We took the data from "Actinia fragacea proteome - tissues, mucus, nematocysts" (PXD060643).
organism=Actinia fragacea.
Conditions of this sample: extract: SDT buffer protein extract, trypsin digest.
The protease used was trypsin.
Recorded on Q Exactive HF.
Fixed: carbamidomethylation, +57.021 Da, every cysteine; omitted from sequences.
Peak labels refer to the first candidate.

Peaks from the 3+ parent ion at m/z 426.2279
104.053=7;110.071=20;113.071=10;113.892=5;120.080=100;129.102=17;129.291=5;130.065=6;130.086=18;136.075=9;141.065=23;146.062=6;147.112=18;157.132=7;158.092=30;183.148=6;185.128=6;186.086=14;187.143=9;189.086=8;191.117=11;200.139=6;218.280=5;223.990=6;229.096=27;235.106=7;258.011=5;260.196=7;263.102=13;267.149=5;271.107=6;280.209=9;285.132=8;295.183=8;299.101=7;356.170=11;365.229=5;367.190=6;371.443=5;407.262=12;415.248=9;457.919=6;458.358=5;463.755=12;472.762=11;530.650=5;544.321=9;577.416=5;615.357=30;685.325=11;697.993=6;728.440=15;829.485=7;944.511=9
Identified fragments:
y1 +K	147.112
y2 +L	260.196
y3 +F	407.262
y4 +H	544.321
y5 +A	615.357
y6 +L	728.440
y7 +T	829.485
y7^2	415.248
y8 +D	944.511
y8^2	472.762
b2 +NA	186.086
y1-H2O	129.102
y1-NH3	130.086
y8-H2O^2	463.755
a2	158.092
int(LA-CO)	157.132
int(LA)	185.128
int(FD-CO)	235.106
int(FD)	263.102
int(HF)	285.132
int(AHF)	356.170
immonium H	110.071
immonium F	120.080
What it could be:
#1 NAFDTLAHFLK	confident
Modifications: none
Precursor error: +0.5 ppm
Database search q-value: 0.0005
Measured neutral mass: 1275.662 Da